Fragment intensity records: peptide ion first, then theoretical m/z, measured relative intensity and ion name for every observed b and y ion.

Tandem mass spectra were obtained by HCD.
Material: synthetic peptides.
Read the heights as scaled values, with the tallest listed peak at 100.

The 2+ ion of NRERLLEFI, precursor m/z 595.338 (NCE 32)
132.102 = 34 y1
271.151 = 14 b2
279.170 = 62 y2
391.735 = 15 b6²⁺
400.194 = 14 b3
456.257 = 100 b7²⁺
529.791 = 18 b8²⁺
790.482 = 24 y6
919.525 = 18 y7

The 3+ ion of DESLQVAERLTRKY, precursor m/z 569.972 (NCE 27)
245.077 = 21 b2
332.109 = 7 b3
483.280 = 2 y7²⁺
518.799 = 9 y8²⁺
568.333 = 16 y9²⁺
632.362 = 34 y10²⁺
688.904 = 24 y11²⁺
732.420 = 100 y12²⁺

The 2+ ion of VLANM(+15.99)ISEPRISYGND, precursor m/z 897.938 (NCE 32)
213.160 = 35 b2
248.088 = 7 y2
284.197 = 7 b3
305.109 = 5 y3
398.240 = 6 b4
468.173 = 4 y4
545.275 = 14 b5
555.205 = 2 y5
658.359 = 3 b6
668.289 = 2 y6
824.390 = 3 y7
921.442 = 91 y8
1050.485 = 20 y9
1137.517 = 100 y10
1250.601 = 45 y11
1327.704 = 2 b12
1397.637 = 8 y12
1511.679 = 8 y13
1582.717 = 11 y14

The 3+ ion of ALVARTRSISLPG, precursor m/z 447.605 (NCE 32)
173.092 = 100 y2
185.128 = 3 b2
384.746 = 2 b7²⁺
428.262 = 2 b8²⁺
484.804 = 3 b9²⁺
528.320 = 89 b10²⁺
578.844 = 14 y11²⁺
584.862 = 97 b11²⁺
635.385 = 1 y12²⁺
1055.632 = 3 b10

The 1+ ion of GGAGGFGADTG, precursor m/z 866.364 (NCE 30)
115.050 = 7 b2
177.087 = 29 y2
186.087 = 22 b3
243.109 = 42 b4
292.114 = 21 y3
300.130 = 83 b5
420.173 = 28 y5
447.199 = 100 b6
504.220 = 35 b7
567.241 = 48 y6
575.257 = 42 b8
624.262 = 15 y7
681.284 = 22 y8
690.284 = 38 b9
752.321 = 11 y9
791.332 = 29 b10

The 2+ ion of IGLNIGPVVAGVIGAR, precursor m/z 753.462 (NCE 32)
171.113 = 5 b2
175.119 = 2 y1
284.197 = 5 b3
303.178 = 3 y3
398.240 = 27 b4
416.262 = 4 y4
469.793 = 3 y10²⁺
511.324 = 7 b5
568.345 = 3 b6
572.352 = 7 y6
643.389 = 14 y7
742.457 = 10 y8
841.525 = 2 y9
938.578 = 48 y10
995.600 = 100 y11
1108.684 = 15 y12
1222.727 = 6 y13